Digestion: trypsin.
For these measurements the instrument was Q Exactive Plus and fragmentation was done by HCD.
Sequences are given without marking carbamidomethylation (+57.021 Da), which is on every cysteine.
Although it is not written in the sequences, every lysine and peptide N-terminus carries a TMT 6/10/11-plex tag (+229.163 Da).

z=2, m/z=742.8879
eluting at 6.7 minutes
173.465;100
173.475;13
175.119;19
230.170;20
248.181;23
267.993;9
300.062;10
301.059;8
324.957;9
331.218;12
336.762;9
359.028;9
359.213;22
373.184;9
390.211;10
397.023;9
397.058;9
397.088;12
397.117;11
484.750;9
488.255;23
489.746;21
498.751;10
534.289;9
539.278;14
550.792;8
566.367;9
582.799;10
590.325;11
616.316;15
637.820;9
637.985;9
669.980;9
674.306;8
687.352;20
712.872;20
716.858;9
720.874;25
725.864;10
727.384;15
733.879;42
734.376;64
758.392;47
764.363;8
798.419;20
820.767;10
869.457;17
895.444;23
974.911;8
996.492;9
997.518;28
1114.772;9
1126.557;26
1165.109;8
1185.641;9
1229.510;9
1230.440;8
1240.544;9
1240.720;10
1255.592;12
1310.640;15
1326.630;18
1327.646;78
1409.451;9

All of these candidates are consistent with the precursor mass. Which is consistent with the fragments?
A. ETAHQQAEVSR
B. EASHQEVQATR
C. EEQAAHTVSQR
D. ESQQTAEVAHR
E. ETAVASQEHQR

Candidate C, EEQAAHTVSQR. The b and y ions that match come to 4 for A, 5 for B, 17 for C, 4 for D and 4 for E.

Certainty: 0.99
Ions assigned: 175.119 y1 | 230.170 whole tag | 331.218 a1 | 359.213 b1 | 373.184 y3-17 | 390.211 y3 | 488.255 b2 | 489.746 b7-18(2+) | 498.751 b7(2+) | 539.278 b8-18(2+) | 582.799 b9-18(2+) | 590.325 y5 | 616.316 b3 | 687.352 b4 | 727.384 y6 | 733.879 prec-18(2+) | 734.376 prec-17(2+) | 758.392 b5 | 798.419 y7 | 869.457 y8 | 895.444 b6 | 996.492 b7 | 997.518 y9 | 1126.557 y10 | 1310.640 b10